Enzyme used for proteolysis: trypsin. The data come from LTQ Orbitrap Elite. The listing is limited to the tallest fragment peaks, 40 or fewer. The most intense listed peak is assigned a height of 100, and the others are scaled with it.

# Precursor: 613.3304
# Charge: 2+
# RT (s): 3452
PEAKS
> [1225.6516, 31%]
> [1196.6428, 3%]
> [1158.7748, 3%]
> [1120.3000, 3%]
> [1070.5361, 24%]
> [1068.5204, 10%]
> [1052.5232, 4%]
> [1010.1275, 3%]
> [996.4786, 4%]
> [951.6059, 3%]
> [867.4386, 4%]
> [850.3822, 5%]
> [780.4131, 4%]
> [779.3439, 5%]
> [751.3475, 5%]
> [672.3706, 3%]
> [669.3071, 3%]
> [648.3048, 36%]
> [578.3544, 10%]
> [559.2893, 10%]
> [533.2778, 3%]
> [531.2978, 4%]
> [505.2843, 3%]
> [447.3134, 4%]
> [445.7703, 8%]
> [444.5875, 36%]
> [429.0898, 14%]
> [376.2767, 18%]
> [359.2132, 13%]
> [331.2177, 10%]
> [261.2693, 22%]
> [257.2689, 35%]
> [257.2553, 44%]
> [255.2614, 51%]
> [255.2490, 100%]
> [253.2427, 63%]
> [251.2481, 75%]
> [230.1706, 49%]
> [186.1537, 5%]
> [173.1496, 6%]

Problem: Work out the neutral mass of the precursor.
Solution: 1224.646 Da, from (m/z − 1.00728) × 2.

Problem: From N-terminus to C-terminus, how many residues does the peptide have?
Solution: The peptide is 7 residues long.

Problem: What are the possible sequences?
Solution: (tmt)-ESSDMAK(tmt) (0.99)

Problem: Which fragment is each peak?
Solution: 230.1706 = whole tag | 331.2177 = a(1) | 359.2132 = b(1) | 376.2767 = y(1) | 447.3134 = y(2) | 505.2843 = a(3) | 533.2778 = b(3) | 578.3544 = y(3) | 648.3048 = b(4) | 751.3475 = a(5) | 779.3439 = b(5) | 780.4131 = y(5) | 850.3822 = b(6) | 867.4386 = y(6) | 1225.6516 = prec

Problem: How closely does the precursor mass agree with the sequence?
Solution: By calculation the m/z is 613.3286, which means an error of +3.0 ppm.